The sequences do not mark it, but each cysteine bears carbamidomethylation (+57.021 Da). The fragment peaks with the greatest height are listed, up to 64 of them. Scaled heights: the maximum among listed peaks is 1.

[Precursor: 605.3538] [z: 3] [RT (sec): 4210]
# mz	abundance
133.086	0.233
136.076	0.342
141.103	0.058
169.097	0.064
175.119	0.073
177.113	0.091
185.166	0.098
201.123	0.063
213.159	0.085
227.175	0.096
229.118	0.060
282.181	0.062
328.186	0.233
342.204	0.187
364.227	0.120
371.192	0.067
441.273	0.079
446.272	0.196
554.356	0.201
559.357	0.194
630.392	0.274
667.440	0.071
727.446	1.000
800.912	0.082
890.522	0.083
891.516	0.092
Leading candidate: VLDILLEQYPALITGR (firm)
Modifications: none | Matched intensity: 88% | Cleavages seen: 11 of 15 | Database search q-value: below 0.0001 | Source protein: Testis-expressed protein 10 (TEX10, Q9NXF1) | Position in protein: 163-178 | Taxon: Homo sapiens | Measured neutral mass: 1813.040 Da | Residues the ladder does not order: V1-L2, E7-Q8, I13-G15
Ions assigned: y1 = 175.119; y4 = 446.272; y5 = 559.357; y6 = 630.392; y7 = 727.446; y7++ = 364.227; y8 = 890.522; b2 = 213.159; b3 = 328.186; b4 = 441.273; b5 = 554.356; b6 = 667.440; a2 = 185.166; internal-PA-CO = 141.103; internal-PA = 169.097; internal-LD-CO = 201.123; internal-IL = 227.175; internal-LD = 229.118; internal-PAL = 282.181; internal-LDI = 342.204; internal-LEQ = 371.192; imm. Y = 136.076

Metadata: The origin of the sample is Homo sapiens. Sample conditions: strain: HEK293T; material: cells; treatment: paclitaxel (mitotic arrest); time: mitosis; medium: DMEM with 10% fetal bovine serum; extract: anti-FLAG immunoprecipitation, in-gel digest. The sample was digested using trypsin. Fragmentation was carried out by HCD, with Q Exactive HF as the instrument.